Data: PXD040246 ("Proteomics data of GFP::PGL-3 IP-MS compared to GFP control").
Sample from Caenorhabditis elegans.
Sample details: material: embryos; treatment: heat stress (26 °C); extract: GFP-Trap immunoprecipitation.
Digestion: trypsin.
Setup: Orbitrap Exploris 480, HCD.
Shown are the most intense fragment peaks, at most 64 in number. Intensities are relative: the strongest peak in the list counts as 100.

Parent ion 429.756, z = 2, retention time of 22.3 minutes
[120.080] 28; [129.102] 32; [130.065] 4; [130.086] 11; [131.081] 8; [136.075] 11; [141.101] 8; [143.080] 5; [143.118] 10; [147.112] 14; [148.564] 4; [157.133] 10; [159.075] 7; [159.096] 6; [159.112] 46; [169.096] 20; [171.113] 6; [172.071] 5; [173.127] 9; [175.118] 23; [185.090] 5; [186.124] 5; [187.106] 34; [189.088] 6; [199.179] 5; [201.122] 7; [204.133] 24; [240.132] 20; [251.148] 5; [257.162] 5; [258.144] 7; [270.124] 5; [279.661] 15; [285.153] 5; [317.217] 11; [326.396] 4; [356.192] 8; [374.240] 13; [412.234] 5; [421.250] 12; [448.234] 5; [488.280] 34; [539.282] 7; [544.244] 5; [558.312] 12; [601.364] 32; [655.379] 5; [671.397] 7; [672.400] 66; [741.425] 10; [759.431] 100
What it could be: {"VSAINGLGK": "99%"}
Modifications: none
Elemental formula: C37H67N11O12
Monoisotopic mass: 857.4971 Da
Share of listed intensity explained: 71%
Observed mass: 857.497 Da
Fragment ions:
y8	759.431
y7	672.400
a2	159.112
y5	488.280
b2	187.106
y6	601.364
y1-H2O	129.102
y2	204.133
b3-H2O	240.132
b2-H2O	169.096
y1	147.112
y4	374.240
y3	317.217
y1-NH3	130.086
y8-H2O	741.425
GL-CO internal	143.118
AING internal	356.192
SA-CO internal	131.081
SA internal	159.075
b3	258.144
GL internal	171.113
ING internal	285.153
b7	655.379
y2-H2O	186.124
NG internal	172.071